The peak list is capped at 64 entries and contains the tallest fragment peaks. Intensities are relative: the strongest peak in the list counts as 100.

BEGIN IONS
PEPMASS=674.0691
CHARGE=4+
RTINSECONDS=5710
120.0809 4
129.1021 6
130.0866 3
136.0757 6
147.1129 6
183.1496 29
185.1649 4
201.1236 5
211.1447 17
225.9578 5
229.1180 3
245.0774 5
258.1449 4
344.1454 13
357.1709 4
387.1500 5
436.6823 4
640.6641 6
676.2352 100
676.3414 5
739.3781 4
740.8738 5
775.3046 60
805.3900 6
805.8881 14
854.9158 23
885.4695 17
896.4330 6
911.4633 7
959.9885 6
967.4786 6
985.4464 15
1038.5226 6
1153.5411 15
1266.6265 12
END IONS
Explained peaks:
147.1129 → y1
896.4330 → y7
967.4786 → y8
1038.5226 → y9
1153.5411 → y10
1266.6265 → y11
740.8738 → y13(2+)
805.3900 → y14(2+)
854.9158 → y15(2+)
911.4633 → y16(2+)
959.9885 → y17(2+)
676.2352 → b5
775.3046 → b6
436.6823 → b7(2+)
985.4464 → b8
129.1021 → y1-H2O
130.0866 → y1-NH3
258.1449 → y2-H2O
183.1496 → int(PL-CO)
201.1236 → int(VE-CO)
211.1447 → int(PL)
229.1180 → int(VE)
245.0774 → int(ED)
344.1454 → int(VED)
136.0757 → immonium Y
Candidates, best first:
- C(cam)REDDVPLVEDVLDAAKEEYAEK [confident]
PTMs: carbamidomethylation on C1
Molecular formula: C114H181N29O44S
Explained intensity: 84%
Bond coverage: 12 of 22
Organism: Solanum lycopersicum
Neutral mass: 2692.247 Da
Order not shown by the fragments: C1-D5, D11-V12, K17-E22

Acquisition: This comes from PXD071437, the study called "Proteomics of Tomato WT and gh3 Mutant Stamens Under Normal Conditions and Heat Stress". Organism of origin: Solanum lycopersicum. Sample details: strain: Micro-Tom; material: stamens from 10 mm floral buds. Peptides were generated by digestion with trypsin. Instrument: Q Exactive.